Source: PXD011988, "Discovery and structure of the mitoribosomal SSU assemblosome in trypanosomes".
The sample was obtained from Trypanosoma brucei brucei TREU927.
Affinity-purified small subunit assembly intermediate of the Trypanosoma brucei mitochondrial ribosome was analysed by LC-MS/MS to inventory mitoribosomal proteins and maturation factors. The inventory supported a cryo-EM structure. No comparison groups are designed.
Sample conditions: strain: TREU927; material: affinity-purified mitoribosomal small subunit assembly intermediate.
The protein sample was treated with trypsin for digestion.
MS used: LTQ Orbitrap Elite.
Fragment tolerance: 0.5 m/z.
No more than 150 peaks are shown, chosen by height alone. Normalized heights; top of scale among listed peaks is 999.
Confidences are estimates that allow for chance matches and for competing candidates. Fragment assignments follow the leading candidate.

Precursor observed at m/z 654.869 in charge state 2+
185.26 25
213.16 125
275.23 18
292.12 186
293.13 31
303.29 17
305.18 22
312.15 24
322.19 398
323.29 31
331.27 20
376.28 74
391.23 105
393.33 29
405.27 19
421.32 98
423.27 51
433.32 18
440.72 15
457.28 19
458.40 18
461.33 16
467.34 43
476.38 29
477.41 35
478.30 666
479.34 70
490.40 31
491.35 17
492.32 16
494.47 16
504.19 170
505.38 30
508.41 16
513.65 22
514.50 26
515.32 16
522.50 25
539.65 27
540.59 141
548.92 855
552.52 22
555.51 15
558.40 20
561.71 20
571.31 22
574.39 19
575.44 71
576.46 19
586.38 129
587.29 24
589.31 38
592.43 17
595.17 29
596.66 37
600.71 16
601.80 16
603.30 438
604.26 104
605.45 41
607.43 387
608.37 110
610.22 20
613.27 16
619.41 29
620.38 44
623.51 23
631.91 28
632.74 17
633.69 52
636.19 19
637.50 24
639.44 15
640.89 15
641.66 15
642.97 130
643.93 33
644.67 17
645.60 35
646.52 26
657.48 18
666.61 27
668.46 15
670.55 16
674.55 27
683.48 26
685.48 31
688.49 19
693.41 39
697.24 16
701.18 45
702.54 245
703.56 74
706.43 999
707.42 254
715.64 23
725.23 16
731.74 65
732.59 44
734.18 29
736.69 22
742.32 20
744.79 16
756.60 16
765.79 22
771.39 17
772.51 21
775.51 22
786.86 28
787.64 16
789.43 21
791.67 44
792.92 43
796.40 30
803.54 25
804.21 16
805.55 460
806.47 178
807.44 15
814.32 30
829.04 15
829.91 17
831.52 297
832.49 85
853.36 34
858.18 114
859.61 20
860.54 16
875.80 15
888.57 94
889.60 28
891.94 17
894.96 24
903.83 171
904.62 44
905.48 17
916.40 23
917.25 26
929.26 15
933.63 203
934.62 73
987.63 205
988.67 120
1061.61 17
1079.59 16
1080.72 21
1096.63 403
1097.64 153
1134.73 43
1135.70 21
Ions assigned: 322.19 is y2 | 421.32 is y3 | 478.30 is y4 | 607.43 is y5 | 706.43 is y6 | 805.55 is y7 | 933.63 is y8 | 1096.63 is y9 | 548.92 is y9(2+) | 213.16 is b2 | 376.28 is b3 | 504.19 is b4 | 603.30 is b5 | 702.54 is b6 | 831.52 is b7 | 888.57 is b8 | 987.63 is b9 | 1134.73 is b10 | 305.18 is y2-NH3 | 586.38 is b5-NH3 | 685.48 is b6-NH3 | 185.26 is a2 | 476.38 is a4 | 575.44 is a5 | 803.54 is a7 | 479.34 is y4+i | 505.38 is b4+i | 587.29 is b5-NH3+i | 604.26 is b5+i | 608.37 is y5+i | 703.56 is b6+i | 707.42 is y6+i | 806.47 is y7+i | 832.49 is b7+i | 889.60 is b8+i | 934.62 is y8+i | 988.67 is b9+i | 1097.64 is y9+i | 1135.70 is b10+i
Call: VIYQVVEGVFR (99%)
Modified residues: none | Chemical formula: C62H97N15O16 | Share of listed intensity explained: 70% | Bonds covered: 9 of 10 | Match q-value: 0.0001 | From protein: Uncharacterized protein (Tb11.01.2340, Q383M2) | Observed mass: 1307.723 Da | Residues the ladder does not order: V1-I2